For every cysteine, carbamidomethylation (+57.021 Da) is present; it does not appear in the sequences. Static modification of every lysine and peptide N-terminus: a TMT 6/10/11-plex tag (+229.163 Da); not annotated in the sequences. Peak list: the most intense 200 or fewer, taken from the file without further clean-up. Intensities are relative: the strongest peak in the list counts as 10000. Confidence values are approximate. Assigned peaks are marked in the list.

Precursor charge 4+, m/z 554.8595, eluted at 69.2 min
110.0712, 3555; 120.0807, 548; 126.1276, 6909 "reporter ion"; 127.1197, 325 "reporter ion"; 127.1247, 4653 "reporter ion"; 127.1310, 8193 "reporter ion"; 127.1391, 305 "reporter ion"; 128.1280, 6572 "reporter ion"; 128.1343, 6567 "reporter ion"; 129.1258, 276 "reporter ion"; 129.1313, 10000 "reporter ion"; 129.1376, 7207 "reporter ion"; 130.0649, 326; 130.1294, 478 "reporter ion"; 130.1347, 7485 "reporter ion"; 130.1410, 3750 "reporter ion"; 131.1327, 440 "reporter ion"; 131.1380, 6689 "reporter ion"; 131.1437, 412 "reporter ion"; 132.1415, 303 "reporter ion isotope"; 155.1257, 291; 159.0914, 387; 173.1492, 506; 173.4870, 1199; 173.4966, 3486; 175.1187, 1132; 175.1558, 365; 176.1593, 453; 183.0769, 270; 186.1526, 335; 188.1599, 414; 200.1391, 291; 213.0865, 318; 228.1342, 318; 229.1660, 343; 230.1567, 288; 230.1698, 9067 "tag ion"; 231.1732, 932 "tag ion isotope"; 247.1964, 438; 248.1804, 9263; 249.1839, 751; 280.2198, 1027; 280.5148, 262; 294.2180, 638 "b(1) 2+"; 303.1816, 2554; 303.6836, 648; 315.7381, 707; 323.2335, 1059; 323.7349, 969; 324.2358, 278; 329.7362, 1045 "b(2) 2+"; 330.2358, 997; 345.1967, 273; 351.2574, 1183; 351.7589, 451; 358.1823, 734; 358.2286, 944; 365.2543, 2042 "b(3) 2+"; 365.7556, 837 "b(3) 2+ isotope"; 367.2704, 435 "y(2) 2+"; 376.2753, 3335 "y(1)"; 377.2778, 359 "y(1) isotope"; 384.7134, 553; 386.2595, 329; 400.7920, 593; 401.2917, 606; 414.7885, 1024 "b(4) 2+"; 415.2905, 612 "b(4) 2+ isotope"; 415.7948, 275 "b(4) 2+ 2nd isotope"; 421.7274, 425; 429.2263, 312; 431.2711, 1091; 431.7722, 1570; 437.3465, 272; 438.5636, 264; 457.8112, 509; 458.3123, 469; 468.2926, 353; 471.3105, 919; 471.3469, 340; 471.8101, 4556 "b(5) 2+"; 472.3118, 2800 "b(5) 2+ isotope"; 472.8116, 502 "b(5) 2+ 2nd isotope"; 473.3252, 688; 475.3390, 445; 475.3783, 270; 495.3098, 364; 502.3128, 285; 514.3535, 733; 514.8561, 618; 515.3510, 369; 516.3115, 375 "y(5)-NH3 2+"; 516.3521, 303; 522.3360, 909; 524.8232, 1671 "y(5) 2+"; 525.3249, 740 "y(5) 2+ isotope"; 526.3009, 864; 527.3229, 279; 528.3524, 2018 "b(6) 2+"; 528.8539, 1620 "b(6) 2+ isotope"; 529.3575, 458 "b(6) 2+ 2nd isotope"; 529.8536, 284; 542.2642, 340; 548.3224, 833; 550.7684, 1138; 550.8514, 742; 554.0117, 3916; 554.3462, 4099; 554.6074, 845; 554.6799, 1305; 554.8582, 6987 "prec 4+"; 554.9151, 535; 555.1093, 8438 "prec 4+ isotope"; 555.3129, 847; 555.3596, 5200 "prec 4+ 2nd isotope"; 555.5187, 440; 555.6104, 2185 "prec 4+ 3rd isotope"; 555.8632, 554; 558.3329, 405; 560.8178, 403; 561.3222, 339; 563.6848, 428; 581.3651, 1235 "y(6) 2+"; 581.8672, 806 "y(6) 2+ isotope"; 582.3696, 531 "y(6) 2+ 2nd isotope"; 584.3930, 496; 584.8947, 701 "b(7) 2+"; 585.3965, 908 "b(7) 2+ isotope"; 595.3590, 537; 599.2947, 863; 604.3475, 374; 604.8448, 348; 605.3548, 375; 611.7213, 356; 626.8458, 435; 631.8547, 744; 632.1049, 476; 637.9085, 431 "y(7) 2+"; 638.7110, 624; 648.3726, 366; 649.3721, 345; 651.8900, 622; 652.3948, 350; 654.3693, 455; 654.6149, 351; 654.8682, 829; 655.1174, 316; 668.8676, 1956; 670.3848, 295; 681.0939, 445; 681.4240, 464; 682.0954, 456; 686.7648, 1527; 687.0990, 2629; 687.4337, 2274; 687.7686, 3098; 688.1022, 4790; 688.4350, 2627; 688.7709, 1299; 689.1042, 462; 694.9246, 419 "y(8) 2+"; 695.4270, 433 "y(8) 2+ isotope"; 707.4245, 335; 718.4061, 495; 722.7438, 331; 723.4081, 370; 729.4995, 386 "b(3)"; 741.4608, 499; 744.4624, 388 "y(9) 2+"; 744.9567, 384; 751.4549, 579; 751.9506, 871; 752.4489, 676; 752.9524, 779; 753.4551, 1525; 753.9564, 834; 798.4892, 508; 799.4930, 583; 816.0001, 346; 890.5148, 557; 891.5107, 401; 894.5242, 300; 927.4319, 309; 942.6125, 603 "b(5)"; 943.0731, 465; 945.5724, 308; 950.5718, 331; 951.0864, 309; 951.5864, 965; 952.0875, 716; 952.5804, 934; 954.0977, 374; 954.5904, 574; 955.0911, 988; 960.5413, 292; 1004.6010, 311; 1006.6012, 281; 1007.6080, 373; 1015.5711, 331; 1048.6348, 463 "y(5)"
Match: KAAVNLLGEEKK, confident
Mods: only the fixed ones | Monoisotopic mass: 2215.4075 Da | Mass error: +0.6 ppm | Intensity explained: 53% | Backbone bonds with an ion: 9 of 11 | Residues the ladder does not order: G8-E10

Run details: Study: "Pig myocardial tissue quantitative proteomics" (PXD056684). The biological material was derived from Sus scrofa domesticus. Recorded for this sample: strain: Large White; material: myocardial tissue. The peptides result from digestion with trypsin. Which instrument and fragmentation? Orbitrap Fusion and HCD.